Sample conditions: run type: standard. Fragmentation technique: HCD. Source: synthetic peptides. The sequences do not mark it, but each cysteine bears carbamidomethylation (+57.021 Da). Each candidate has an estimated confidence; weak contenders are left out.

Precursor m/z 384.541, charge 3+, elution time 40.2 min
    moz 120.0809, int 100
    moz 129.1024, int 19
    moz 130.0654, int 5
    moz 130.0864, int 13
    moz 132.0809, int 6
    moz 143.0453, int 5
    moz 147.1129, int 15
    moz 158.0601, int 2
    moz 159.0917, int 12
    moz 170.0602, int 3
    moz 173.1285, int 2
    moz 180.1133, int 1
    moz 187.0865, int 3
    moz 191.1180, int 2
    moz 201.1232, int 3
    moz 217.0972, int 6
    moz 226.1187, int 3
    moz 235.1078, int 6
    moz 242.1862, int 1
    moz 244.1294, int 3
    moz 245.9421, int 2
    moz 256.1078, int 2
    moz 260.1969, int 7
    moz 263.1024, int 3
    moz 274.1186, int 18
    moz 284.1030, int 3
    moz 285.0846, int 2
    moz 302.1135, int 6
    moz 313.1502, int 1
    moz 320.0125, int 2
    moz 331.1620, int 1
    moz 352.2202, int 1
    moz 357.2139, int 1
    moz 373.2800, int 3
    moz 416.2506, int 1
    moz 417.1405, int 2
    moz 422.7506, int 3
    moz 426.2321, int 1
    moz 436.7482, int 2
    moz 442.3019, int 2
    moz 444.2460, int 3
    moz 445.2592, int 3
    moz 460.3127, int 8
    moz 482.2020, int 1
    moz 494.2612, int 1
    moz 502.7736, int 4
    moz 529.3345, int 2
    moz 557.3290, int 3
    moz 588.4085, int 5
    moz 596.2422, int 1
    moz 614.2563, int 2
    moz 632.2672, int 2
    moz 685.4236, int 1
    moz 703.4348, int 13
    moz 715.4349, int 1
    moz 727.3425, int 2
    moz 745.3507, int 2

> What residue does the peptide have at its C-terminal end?
Lysine (K)

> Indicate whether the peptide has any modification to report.
No modifications to list.

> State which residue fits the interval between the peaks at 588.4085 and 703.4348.
Here the gap is 115.0263, a match for aspartate (D) with its residue mass of 115.0269.

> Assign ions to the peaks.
[(120.0809, "immonium F"), (129.1024, "y1-H2O"), (130.0864, "y1-NH3"), (147.1129, "y1"), (159.0917, "immonium W"), (173.1285, "internal SL-CO"), (201.1232, "internal SL"), (235.1078, "a2"), (242.1862, "y2-H2O"), (244.1294, "internal DK"), (260.1969, "y2"), (263.1024, "b2"), (274.1186, "internal DW-CO"), (302.1135, "internal DW"), (313.1502, "internal DKS-H2O"), (331.1620, "internal DKS"), (352.2202, "y6²⁺"), (373.2800, "y3"), (417.1405, "internal DWD"), (436.7482, "y7-NH3²⁺"), (442.3019, "y4-H2O"), (444.2460, "internal DKSL"), (445.2592, "y7²⁺"), (460.3127, "y4"), (494.2612, "y8-NH3²⁺"), (502.7736, "y8²⁺"), (588.4085, "y5"), (685.4236, "y6-H2O"), (703.4348, "y6")]

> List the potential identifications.
#1 FDWDKSLLK: firm, 99%